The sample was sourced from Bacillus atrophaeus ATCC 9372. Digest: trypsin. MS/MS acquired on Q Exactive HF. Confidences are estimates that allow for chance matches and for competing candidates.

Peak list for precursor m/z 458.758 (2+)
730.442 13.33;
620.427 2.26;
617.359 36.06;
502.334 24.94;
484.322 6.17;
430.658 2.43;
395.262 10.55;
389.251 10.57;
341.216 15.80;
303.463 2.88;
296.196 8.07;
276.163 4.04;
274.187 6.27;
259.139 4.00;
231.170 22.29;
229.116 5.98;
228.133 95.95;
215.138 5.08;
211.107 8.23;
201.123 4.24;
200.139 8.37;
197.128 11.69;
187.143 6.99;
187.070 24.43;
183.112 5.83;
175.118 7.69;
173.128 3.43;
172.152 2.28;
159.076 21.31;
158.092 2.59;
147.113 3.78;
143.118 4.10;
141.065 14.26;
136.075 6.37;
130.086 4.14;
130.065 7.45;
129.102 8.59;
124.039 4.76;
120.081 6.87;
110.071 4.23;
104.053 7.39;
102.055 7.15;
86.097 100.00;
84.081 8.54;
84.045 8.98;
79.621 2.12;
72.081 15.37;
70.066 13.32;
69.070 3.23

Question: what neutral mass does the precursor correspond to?
The expression (m/z − 1.00728) × 2 evaluates to 915.501 Da.

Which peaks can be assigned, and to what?
175.118 = y1; 276.163 = y2; 389.251 = y3; 502.334 = y4; 617.359 = y5; 730.442 = y6; 187.070 = b2; 158.092 = y1-NH3; 259.139 = y2-NH3; 484.322 = y4-H2O; 159.076 = a2; 187.143 = int. LT-CO; 197.128 = int. LT-H2O; 201.123 = int. ID-CO; 215.138 = int. LT; 229.116 = int. ID; 84.045 = immonium E-H2O; 86.097 = immonium L/I; 102.055 = immonium E

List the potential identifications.
GEIDLLTR - very high, 99%